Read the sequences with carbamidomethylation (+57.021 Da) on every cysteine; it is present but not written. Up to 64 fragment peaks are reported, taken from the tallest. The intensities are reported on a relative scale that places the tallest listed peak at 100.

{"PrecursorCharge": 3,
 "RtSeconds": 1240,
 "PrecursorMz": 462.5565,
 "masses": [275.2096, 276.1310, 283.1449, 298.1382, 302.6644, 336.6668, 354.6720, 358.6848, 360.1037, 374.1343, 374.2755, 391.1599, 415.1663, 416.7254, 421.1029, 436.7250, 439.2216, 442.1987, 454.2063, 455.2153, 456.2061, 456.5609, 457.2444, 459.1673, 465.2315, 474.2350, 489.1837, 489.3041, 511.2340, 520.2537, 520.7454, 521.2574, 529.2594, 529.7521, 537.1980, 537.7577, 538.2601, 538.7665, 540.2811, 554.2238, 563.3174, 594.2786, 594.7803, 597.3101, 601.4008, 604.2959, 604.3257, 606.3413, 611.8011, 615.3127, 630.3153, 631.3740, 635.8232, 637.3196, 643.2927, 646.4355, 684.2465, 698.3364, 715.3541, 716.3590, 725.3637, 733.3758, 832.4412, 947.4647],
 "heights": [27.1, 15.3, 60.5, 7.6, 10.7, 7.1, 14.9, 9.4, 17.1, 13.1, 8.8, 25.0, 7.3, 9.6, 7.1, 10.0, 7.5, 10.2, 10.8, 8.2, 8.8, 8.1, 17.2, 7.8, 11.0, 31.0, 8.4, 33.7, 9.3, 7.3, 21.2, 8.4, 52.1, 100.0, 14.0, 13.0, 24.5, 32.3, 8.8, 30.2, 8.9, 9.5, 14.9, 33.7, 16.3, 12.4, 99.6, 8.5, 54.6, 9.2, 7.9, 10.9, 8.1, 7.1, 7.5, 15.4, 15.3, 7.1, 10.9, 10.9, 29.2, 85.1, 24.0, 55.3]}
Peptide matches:
#1 YFQDVEDDVKK, 99%
Elemental formula: C62H92N14O22 | Calculated mass: 1384.6511 Da | Bond coverage: 9 of 10 | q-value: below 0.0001 | Precursor neutral mass: 1384.648 Da | Order not fixed by the main ion series: none
Matched peaks: {"275.21": "y2 +KK", "374.28": "y3 +V", "489.30": "y4 +D", "604.33": "y5 +D", "302.66": "y5++", "733.38": "y6 +E", "832.44": "y7 +V", "416.73": "y7++", "947.46": "y8 +D", "474.24": "y8++", "538.26": "y9++ +Q", "611.80": "y10++ +F", "554.22": "b4", "715.35": "y6-H2O", "716.36": "y6-NH3", "465.23": "y8-H2O++", "529.26": "y9-H2O++", "529.75": "y9-NH3++", "537.20": "b4-NH3", "283.14": "a2", "456.56": "prec-H2O+++", "360.10": "int EDD", "391.16": "int FQD", "538.77": "y9++ iso1"}

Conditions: Source species: Flavobacterium sp. F52. Sample conditions: material: whole cells; medium: minimal A medium with glucose. Protease: trypsin. Instrument used: Orbitrap Fusion.